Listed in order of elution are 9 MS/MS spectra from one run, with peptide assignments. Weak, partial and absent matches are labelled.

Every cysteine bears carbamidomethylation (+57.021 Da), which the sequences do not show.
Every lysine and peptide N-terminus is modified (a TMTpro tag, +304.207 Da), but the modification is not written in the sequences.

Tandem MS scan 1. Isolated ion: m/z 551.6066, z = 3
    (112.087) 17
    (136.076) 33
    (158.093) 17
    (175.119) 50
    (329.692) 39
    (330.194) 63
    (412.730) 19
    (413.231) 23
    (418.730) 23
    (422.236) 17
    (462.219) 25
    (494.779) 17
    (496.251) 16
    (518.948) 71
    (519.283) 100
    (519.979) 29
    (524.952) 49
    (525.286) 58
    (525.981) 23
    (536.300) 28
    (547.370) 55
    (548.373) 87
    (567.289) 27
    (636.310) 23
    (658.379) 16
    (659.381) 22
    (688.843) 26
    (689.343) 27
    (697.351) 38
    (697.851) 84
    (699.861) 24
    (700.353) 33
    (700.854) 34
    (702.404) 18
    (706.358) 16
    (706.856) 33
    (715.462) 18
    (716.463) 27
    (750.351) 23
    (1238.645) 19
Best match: SSGLRNS[Phospho]ATGYR (prob. 99%)
Mods: phosphorylation on S7; Molecular formula: C59[13C]7H111N20[15N]2O25P; Mass error: -1.5 ppm; Protein's organism: Homo sapiens
Identified fragments: prec-98^3+ iso1 at 519.283, prec-98^3+ at 518.948, y1 at 175.119, Imm-Y at 136.076, b3 at 536.300, y5 at 567.289, y7-98 at 750.351, y6-98 at 636.310, y1-17 at 158.093, Imm-R-17 at 112.087, b7-98^2+ at 494.779, y4 at 496.251

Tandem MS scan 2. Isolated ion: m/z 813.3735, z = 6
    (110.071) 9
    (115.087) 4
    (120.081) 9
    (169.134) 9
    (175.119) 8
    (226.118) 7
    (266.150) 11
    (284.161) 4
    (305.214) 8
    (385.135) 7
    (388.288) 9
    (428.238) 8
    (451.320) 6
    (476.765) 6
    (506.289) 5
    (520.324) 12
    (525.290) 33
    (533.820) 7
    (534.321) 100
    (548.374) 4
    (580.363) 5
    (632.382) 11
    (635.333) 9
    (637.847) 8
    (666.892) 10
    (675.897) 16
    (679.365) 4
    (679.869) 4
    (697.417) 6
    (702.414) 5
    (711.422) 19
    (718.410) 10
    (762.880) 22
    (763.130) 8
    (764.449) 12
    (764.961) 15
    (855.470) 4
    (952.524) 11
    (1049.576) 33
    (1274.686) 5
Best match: GSGEKPVSAPGDDTES[Phospho]LHS[Phospho]QGEEEFDM[Oxidation]PQPPHGHVLHR (prob. 30%); alternatively GSGEKPVSAPGDDT[Phospho]ESLHS[Phospho]QGEEEFDM[Oxidation]PQPPHGHVLHR (prob. 15%); alternatively GSGEKPVSAPGDDT[Phospho]ES[Phospho]LHSQGEEEFDM[Oxidation]PQPPHGHVLHR (prob. 15%); alternatively GSGEKPVS[Phospho]APGDDTESLHS[Phospho]QGEEEFDM[Oxidation]PQPPHGHVLHR (prob. 10%)
These differ only in where the modification sits.
Identified fragments, taking the likeliest candidate: b5^2+ at 534.321, y9^2+ at 525.290, y9 at 1049.576, b9^2+ at 711.422, b8^2+ at 675.897, y8 at 952.524, int(PVS-18) at 266.150, b7^2+ at 632.382, b8-18^2+ at 666.892, y6 at 718.410, Imm-F at 120.081, Imm-H at 110.071, b4 at 635.333, y1 at 175.119, whole tag at 305.214, y7^2+ at 428.238, y11^2+ at 637.847, int(PGDD) at 385.135, int(PQ) at 226.118, y8^2+ at 476.765, b9-18^2+ at 702.414, b3 at 506.289, y11 at 1274.686, int(PVS) at 284.161, y7 at 855.470

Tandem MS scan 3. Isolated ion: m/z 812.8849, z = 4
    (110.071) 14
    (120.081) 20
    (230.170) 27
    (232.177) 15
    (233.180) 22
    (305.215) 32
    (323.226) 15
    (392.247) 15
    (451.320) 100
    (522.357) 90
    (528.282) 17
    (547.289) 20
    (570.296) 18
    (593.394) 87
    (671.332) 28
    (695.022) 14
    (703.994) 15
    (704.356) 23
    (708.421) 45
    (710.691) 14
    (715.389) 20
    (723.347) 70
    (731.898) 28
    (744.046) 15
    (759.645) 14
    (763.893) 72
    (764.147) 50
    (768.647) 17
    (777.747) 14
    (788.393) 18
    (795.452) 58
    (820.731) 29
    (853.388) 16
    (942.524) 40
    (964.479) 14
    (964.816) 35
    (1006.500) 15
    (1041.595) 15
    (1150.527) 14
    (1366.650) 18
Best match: SSEDSGSRKDS[Phospho]S[Phospho]SEVFSDAAK (prob. 10%); alternatively SSEDSGSRKDS[Phospho]SS[Phospho]EVFSDAAK (prob. 10%); alternatively SSEDSGS[Phospho]RKDS[Phospho]SSEVFSDAAK (prob. 10%); alternatively SSEDSGSRKDSS[Phospho]S[Phospho]EVFSDAAK (prob. 10%)
These differ only in where the modification sits.
Identified fragments, taking the likeliest candidate: y1 at 451.320, y2 at 522.357, y3 at 593.394, b4 at 723.347, y5 at 795.452, y4 at 708.421, y6 at 942.524, whole tag at 305.215, Imm-F at 120.081, prec-98^4+ at 788.393, b1 at 392.247, y7 at 1041.595

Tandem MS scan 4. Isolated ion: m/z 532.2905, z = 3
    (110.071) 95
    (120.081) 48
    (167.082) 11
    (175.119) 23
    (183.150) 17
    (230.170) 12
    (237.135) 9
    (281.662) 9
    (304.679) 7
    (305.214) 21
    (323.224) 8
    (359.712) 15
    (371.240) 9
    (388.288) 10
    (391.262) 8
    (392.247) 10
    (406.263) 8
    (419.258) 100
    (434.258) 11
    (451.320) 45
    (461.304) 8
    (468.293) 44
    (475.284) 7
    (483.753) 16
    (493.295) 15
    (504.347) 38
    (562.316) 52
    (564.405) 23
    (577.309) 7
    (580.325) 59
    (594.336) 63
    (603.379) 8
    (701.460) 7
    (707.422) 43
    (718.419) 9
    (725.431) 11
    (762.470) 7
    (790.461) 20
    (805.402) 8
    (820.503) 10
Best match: STSPIIGS[Phospho]PPVR (prob. 99%)
Mods: phosphorylation on S8; Molecular formula: C61[13C]7H117N16[15N]2O23P; Mass error: +2.8 ppm; Protein's organism: Homo sapiens
Identified fragments: y6-98 at 594.336, b3 at 580.325, b3-18 at 562.316, y4 at 468.293, y7-98 at 707.422, y1 at 175.119, whole tag at 305.214, b5 at 790.461, b2 at 493.295, y8-98 at 820.503, b1 at 392.247, y3 at 371.240, y7 at 805.402, b2-18 at 475.284, a5 at 762.470

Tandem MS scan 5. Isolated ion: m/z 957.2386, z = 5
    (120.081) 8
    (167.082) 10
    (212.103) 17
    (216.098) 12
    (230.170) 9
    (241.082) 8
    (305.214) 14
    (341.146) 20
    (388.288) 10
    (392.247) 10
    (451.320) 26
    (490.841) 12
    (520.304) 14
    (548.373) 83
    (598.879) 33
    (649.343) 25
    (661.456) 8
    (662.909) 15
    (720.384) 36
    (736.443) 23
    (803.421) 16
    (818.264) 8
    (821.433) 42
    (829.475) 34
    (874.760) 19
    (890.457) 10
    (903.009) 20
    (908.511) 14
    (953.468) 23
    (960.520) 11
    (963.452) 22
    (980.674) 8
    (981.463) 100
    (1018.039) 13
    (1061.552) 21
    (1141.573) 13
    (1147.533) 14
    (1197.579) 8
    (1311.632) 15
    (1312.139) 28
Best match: SQEATCPS[Phospho]PASSGASQETPNECSDDFGEFQSEKPK (prob. 70%); alternatively SQEATCPSPASSGASQET[Phospho]PNECSDDFGEFQSEKPK (prob. 10%); alternatively SQEATCPSPAS[Phospho]SGASQETPNECSDDFGEFQSEKPK (prob. 5%); alternatively SQEATCPSPASS[Phospho]GASQETPNECSDDFGEFQSEKPK (prob. 5%)
These differ only in where the modification sits.
Protein's organism: Homo sapiens
Identified fragments, taking the likeliest candidate: b6 at 981.463, y2 at 548.373, b5 at 821.433, b4 at 720.384, y9^2+ at 829.475, y5^2+ at 598.879, y17^2+ iso1 at 1312.139, y1 at 451.320, b3 at 649.343, a6 at 953.468, y7^2+ at 736.443, b6-18 at 963.452, y13^2+ at 1061.552, int(PNE) at 341.146, y10^2+ at 903.009, y17^3+ at 874.760, int(PN) at 212.103, b5-18 at 803.421, y6^2+ at 662.909, y17^2+ at 1311.632, y26^3+ at 1147.533, whole tag at 305.214, b2 at 520.304, y12^2+ at 1018.039, y14^2+ at 1141.573, int(SQ) at 216.098, y3^2+ at 490.841, y11^2+ at 960.520, b1 at 392.247, Imm-F at 120.081, y15-17^2+ at 1197.579, y3 at 980.674

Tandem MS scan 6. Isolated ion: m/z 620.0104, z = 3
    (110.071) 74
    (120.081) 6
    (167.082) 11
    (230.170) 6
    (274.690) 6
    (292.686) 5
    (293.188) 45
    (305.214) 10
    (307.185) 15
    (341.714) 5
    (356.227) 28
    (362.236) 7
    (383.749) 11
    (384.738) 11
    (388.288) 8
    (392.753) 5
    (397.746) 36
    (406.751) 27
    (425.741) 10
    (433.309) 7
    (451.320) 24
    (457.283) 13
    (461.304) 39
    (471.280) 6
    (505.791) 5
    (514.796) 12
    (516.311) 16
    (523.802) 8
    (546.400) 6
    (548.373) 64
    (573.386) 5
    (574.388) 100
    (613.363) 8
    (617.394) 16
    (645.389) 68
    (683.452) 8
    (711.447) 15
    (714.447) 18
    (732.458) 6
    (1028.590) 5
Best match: GVLHT[Phospho]FSPSPK (prob. 60%); alternatively GVLHTFS[Phospho]PSPK (prob. 25%); alternatively GVLHTFSPS[Phospho]PK (prob. 10%)
These differ only in where the modification sits.
Protein's organism: Homo sapiens
Identified fragments, taking the likeliest candidate: b3 at 574.388, Imm-H at 110.071, y2 at 548.373, b2 at 461.304, b5-98^2+ at 397.746, b4^2+ at 356.227, y1 at 451.320, y4-18 at 714.447, y3-18 at 617.394, b4 at 711.447, b7-98^2+ at 514.796, whole tag at 305.214, a4 at 683.452, a2 at 433.309, b1 at 362.236, Imm-F at 120.081, y2^2+ at 274.690, b6-98^2+ at 471.280, y4 at 732.458, b7-98 at 1028.590

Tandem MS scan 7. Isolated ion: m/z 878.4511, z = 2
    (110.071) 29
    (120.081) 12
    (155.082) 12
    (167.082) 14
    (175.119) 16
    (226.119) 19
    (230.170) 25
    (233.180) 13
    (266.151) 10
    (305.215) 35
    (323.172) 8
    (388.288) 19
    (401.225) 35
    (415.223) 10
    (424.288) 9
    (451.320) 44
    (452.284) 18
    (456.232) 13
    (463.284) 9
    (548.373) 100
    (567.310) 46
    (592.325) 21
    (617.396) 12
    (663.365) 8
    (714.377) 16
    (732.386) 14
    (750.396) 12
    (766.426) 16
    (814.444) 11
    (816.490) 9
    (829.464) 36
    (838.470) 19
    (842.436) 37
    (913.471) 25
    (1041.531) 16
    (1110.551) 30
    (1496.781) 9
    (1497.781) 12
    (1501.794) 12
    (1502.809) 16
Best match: FDFQAQS[Phospho]PK (prob. 99%)
Mods: phosphorylation on S7; Molecular formula: C65[13C]14H121N14[15N]4O24P; Mass error: -0.8 ppm; Protein's organism: Homo sapiens
Identified fragments: y2 at 548.373, b2 at 567.310, y1 at 451.320, b4 at 842.436, prec-98^2+ at 829.464, whole tag at 305.215, b7-98 at 1110.551, b5 at 913.471, b1 at 452.284, b3 at 714.377, b6 at 1041.531, Imm-F at 120.081, y3-98 at 617.396, a4 at 814.444, a1 at 424.288, y5-98 at 816.490

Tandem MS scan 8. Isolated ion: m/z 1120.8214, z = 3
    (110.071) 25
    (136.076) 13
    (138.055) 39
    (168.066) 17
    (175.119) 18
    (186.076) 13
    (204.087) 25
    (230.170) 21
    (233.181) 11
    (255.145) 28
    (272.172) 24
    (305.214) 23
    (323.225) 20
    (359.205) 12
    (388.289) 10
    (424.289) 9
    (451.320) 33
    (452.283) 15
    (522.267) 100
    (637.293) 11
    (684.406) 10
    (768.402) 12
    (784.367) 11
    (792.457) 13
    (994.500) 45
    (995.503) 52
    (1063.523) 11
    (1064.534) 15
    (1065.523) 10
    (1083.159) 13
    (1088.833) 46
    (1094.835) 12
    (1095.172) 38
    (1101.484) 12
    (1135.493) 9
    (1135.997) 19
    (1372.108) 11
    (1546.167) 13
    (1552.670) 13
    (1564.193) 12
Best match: FCGVNETENEDNTNRDS[Phospho]PIFDYSPR (prob. 85%)
Mods: phosphorylation on S17; Molecular formula: C132[13C]7H208N37[15N]2O54PS; Mass error: +1.8 ppm; Protein's organism: Homo sapiens
Identified fragments: y4 at 522.267, y8 iso1 at 995.503, y8 at 994.500, y2-17 at 255.145, y2 at 272.172, whole tag at 305.214, y1 at 175.119, b1 at 452.283, y9-98 iso1 at 1064.534, Imm-Y at 136.076, y3 at 359.205, b4 at 768.402, y9-98 at 1063.523, y5 at 637.293, y6 at 784.367, a1 at 424.289

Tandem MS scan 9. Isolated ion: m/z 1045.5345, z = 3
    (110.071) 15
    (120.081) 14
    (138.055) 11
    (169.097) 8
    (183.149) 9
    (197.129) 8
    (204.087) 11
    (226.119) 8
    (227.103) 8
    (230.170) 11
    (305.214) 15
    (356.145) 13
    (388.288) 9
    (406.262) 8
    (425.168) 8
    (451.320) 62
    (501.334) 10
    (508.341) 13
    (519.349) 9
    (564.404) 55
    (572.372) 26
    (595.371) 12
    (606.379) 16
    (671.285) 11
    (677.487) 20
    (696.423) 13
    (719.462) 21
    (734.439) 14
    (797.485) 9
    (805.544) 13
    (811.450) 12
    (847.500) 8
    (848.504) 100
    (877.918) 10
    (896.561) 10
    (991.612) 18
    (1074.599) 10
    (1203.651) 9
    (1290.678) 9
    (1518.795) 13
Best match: TLSLEPEESLDVS[Phospho]ETEGEQILK (prob. 65%); alternatively TLSLEPEESLDVSET[Phospho]EGEQILK (prob. 30%)
These differ only in where the modification sits.
Protein's organism: Homo sapiens
Identified fragments, taking the likeliest candidate: b5 at 848.504, y1 at 451.320, y2 at 564.404, b4 at 719.462, y3 at 677.487, y6 at 991.612, b3 at 606.379, whole tag at 305.214, int(EPE) at 356.145, b11 at 1518.795, y4 at 805.544, int(PEESLD) at 671.285, b7 at 1074.599, b2-18 at 501.334, b2 at 519.349, b8 at 1203.651, b9 at 1290.678, int(EP) at 227.103, b1 at 406.262

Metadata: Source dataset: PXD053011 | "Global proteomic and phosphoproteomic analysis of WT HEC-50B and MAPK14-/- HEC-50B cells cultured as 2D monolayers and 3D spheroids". Sample: Homo sapiens. The sample: strain: HEC-50B; material: cells; time: 12 days culture; extract: phosphopeptides (Fe-NTA enrichment); mixed conditions: wild type and MAPK14 knockout, 2D monolayer and 3D spheroid; fraction: 2. Protease: trypsin. Setup: Orbitrap Exploris 480, HCD.